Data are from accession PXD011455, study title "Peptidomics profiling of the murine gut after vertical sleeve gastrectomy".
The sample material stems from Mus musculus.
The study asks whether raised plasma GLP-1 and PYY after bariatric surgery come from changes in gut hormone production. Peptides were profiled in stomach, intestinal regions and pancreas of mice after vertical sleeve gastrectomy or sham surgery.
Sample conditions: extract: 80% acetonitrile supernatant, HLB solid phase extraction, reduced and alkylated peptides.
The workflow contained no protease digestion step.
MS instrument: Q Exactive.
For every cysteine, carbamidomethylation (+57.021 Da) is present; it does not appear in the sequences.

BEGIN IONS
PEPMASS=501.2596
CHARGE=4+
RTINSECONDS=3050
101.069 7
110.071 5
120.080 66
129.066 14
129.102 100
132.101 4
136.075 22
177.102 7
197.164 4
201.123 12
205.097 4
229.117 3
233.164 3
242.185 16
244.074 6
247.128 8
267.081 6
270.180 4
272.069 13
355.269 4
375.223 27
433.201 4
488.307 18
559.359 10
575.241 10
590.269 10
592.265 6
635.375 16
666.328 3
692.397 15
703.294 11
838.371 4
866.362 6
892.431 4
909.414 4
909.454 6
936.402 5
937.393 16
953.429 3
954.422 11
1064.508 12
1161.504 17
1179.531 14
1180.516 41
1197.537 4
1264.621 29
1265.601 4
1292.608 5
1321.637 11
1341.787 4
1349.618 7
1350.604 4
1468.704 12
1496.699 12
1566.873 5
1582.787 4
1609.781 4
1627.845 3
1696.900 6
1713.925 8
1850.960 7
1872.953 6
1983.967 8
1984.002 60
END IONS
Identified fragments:
101.07 → a1
120.08 → immonium F
136.08 → immonium Y
177.10 → GF-CO internal
205.10 → GF internal
229.12 → y2-H2O
242.19 → IK internal
247.13 → y2
272.07 → b2-NH3
355.27 → IKL internal
375.22 → y3
488.31 → y4
575.24 → b4-NH3
590.27 → b9-H2O^2+
592.27 → b4
635.38 → y5
692.40 → y6
703.29 → b5-NH3
866.36 → b6-NH3
937.39 → b7-NH3
954.42 → b7
1064.51 → b8-H2O
1179.53 → b9-H2O
1180.52 → b9-NH3
1197.54 → b9
1292.61 → b10-H2O
1496.70 → b12-H2O
1566.87 → y13
1609.78 → b13-H2O
1696.90 → y14-NH3
1713.93 → y14
1850.96 → b15-H2O
Interpretation: QCFRQYAKDIGFIKLD [99%]
Modifications: only the fixed ones; Monoisotopic mass: 2001.0142 Da; Precursor mass error: -2.5 ppm; Share of listed intensity explained: 53%; Backbone bonds with an ion: 10 of 15; Precursor neutral mass: 2001.009 Da; Order not fixed by the main ion series: Q1-C2, Q5-A7, K8-D9, L15-D16